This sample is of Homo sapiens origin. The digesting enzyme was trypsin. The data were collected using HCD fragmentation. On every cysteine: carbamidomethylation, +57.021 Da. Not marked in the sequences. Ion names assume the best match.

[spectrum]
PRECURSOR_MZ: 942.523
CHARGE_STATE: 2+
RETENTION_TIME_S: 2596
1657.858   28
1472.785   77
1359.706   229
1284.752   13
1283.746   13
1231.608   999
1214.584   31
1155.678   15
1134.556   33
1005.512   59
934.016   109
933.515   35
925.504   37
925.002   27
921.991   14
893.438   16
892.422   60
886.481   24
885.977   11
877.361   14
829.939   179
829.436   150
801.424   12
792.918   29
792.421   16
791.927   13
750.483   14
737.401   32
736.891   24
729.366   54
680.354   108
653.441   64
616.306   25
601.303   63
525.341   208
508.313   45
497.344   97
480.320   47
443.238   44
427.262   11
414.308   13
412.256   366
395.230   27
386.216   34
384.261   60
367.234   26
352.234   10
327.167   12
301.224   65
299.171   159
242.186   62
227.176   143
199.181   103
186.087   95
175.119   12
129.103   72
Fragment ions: 175.119 is y1 | 386.216 is y4 | 443.238 is y5 | 601.303 is y7 | 729.366 is y8 | 892.422 is y9 | 1005.512 is y10 | 1134.556 is y11 | 1231.608 is y12 | 616.306 is y12^2 | 1359.706 is y13 | 680.354 is y13^2 | 1472.785 is y14 | 736.891 is y14^2 | 1657.858 is y16 | 829.436 is y16^2 | 885.977 is y17^2 | 227.176 is b2 | 412.256 is b4 | 525.341 is b5 | 653.441 is b6 | 750.483 is b7 | 1155.678 is b10 | 1283.746 is b11 | 1214.584 is y12-17 | 791.927 is y15-18^2 | 792.421 is y15-17^2 | 395.230 is b4-17 | 508.313 is b5-17 | 199.181 is a2 | 384.261 is a4 | 497.344 is a5 | 933.515 is precursor-18^2 | 934.016 is precursor-17^2 | 186.087 is internal GQ | 242.186 is internal IK | 299.171 is internal IGQ | 792.918 is y15-17^2 13C | 829.939 is y16^2 13C | 1284.752 is b11 13C
ID: LIGQIKPELYQGTGPGGR
Assignment confidence: 0.99
Mods: none; Formula: C84H138N24O25; Calculated mass: 1883.0265 Da; Share of listed intensity explained: 90%; Cleavages seen: 13 of 17; Source protein: Synaptotagmin-3 (SYT3, Q9BQG1); Residues: 266-283; Organism: Homo sapiens; Measured neutral mass: 1883.031 Da; Residues the ladder does not order: G3-Q4, G12-T13, P15-G17